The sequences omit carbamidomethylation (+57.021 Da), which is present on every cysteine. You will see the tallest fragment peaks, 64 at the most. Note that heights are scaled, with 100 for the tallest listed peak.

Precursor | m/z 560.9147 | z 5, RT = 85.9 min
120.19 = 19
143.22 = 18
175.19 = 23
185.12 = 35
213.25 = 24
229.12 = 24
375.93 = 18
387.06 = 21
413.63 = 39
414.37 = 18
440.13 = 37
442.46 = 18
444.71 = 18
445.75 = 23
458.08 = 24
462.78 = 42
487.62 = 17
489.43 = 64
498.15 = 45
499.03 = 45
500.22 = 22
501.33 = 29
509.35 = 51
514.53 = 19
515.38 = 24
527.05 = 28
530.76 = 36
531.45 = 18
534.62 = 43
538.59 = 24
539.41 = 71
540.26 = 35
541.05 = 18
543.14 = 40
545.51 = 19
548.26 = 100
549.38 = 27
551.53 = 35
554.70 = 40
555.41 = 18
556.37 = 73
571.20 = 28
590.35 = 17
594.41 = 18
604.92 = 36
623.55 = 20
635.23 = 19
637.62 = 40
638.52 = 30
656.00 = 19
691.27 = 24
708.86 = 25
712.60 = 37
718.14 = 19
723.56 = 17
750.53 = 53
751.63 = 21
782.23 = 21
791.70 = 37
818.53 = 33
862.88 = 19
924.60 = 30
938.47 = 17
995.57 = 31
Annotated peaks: 175.19 y1, 229.12 b2, 375.93 b7²⁺, 440.13 y3, 462.78 y8²⁺, 539.41 b11²⁺, 555.41 y4, 637.62 b6, 712.60 y13²⁺, 750.53 b7, 751.63 b7 M+1, 791.70 y15²⁺, 862.88 y17²⁺, 924.60 y8, 995.57 y9
Ranked matches:
1. [+43.0058]-GKPIVVLVNGGAASASEIVAGALQDHKR (prob. 80%)

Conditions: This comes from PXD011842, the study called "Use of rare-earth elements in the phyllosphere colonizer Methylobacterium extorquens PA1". Organism: Methylorubrum extorquens PA1. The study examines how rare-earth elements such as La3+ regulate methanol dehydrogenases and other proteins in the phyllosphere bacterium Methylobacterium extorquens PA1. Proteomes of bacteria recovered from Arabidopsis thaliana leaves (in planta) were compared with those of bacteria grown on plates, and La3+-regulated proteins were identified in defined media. Recorded for this sample: strain: PA1; material: bacterial cells; setting: in planta (Arabidopsis thaliana phyllosphere). The digest was prepared with trypsin. Mass spectrometer: Orbitrap Fusion. Fragmentation method: HCD. Expect fragment mass errors of up to 0.5 m/z.